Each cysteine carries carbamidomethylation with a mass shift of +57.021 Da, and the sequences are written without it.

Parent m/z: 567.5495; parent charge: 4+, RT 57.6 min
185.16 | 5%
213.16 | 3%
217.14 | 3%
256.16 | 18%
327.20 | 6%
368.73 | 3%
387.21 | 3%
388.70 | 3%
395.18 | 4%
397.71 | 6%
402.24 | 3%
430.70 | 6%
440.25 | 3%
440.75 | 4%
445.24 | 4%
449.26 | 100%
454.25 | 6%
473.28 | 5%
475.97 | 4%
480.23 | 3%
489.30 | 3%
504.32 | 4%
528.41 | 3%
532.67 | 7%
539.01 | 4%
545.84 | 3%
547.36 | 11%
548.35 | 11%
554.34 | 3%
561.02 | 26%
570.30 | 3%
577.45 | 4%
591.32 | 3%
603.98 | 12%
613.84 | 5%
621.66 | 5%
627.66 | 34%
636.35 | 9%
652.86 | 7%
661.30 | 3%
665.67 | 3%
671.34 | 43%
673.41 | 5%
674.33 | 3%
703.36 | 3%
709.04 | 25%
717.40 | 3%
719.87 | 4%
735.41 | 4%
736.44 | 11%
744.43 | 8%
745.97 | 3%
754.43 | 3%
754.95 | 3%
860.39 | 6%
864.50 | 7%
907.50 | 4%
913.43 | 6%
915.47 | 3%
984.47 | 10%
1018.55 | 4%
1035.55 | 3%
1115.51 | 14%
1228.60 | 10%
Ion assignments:
449.26	y8++
627.66	y17+++
709.04	y19+++
256.16	b2
603.98	y16+++
613.84	y11++
719.87	y13++
440.75	y8-NH3++
387.21	b3
570.30	y15+++
Assignment: [+43.0058]-VLMATNRPDTLDPALMRPGR
Reliability: high, 90%
Mods: carbamylation on the N-terminus
Calculated mass: 2266.1674 Da
Mass error: +0.6 ppm
Intensity explained: 39%
Bonds covered: 8 of 19
Residues whose order the peaks leave open: N6-R7, P8-D9, T10-D12, P13-R20

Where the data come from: The biological material was derived from Homo sapiens. Sample details: strain: BT-474; material: cultured breast cancer cells; extract: full proteome, hydrophilic strong anion exchange fractionation; fraction: 1. Digested with trypsin. Peptides were fragmented with HCD.